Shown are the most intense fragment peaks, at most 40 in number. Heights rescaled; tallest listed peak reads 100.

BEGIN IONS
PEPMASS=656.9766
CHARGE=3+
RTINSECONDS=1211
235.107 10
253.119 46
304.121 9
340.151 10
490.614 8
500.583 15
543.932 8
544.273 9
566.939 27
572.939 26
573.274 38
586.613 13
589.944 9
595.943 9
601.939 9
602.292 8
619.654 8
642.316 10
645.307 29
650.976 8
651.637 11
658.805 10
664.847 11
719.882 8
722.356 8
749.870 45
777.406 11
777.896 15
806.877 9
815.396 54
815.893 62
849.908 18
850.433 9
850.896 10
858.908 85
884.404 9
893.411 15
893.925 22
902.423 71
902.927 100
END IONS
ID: GGHFGLKMRGSQAGGGMSSF
Probability: 60%
Other possibilities: none close
Neutral mass: 1967.908 Da
Peak annotations: 253.12 (y2) | 340.15 (y3) | 573.27 (y17³⁺) | 749.87 (b16²⁺) | 815.40 (b17²⁺) | 858.91 (b18²⁺) | 902.42 (b19²⁺) | 235.11 (y2-H2O) | 850.90 (y17-NH3²⁺) | 806.88 (b17-NH3²⁺) | 849.91 (b18-H2O²⁺) | 893.41 (b19-H2O²⁺) | 650.98 (parent-H2O³⁺) | 815.89 (b17²⁺ 13C) | 902.93 (b19²⁺ 13C)

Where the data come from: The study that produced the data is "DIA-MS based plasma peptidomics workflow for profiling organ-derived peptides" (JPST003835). Taxon: Mus musculus. Sample conditions: material: muscle; extract: endogenous peptide extract. No enzymatic digestion preceded the measurement of these peptides. The peptides were measured on timsTOF HT.